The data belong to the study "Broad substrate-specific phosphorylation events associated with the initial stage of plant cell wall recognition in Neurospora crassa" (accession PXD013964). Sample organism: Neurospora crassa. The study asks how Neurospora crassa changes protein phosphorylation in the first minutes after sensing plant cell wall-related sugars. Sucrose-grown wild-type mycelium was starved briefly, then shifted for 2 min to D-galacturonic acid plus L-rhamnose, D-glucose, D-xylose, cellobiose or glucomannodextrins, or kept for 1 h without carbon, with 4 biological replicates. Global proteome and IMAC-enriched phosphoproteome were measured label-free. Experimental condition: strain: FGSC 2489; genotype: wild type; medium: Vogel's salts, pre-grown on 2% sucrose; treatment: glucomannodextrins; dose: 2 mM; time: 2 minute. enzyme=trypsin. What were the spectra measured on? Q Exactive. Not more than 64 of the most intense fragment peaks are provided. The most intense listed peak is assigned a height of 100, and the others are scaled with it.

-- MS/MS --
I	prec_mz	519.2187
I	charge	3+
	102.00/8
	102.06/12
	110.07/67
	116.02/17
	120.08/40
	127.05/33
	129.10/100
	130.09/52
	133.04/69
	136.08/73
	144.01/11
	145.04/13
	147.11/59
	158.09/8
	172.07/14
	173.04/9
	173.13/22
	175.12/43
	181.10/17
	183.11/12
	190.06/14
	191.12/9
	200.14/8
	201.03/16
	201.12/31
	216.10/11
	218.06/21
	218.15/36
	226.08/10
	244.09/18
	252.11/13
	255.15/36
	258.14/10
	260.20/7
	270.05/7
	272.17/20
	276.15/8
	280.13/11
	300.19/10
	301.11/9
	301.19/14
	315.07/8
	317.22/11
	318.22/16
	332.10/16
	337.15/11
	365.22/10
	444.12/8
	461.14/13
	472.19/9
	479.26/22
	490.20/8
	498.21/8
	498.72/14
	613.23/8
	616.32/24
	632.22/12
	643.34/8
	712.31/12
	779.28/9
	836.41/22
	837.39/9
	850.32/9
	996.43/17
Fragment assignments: y1 = 147.11, y2 = 218.15, y3 = 365.22, y3 2+ = 183.11, y4 = 479.26, y5 = 616.32, y7 = 836.41, y8 = 996.43, y8 2+ = 498.72, b2 = 218.06, b3 = 332.10, b4 = 461.14, y1-H2O = 129.10, y1-NH3 = 130.09, y2-H2O = 200.14, y2-NH3 = 201.12, b3-NH3 = 315.07, b4-NH3 = 444.12, a1 = 133.04, a2 = 190.06, internal GN = 172.07, internal NE-CO = 216.10, internal NE-H2O = 226.08, internal NE = 244.09, internal HN = 252.11, internal GNE = 301.11, internal GYHN = 472.19, imm. E = 102.06, imm. H = 110.07, imm. F = 120.08, imm. Y = 136.08
Proposed sequence: C(cam)GNEVC(cam)GYHNFAK (high, 99%)
Modified residues: carbamidomethylation on C1 and carbamidomethylation on C6; Calculated monoisotopic mass: 1554.6344 Da; Mass error: -0.1 ppm; Matched intensity: 65%; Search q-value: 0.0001; Residues whose order the peaks leave open: C1-G2, G7-Y8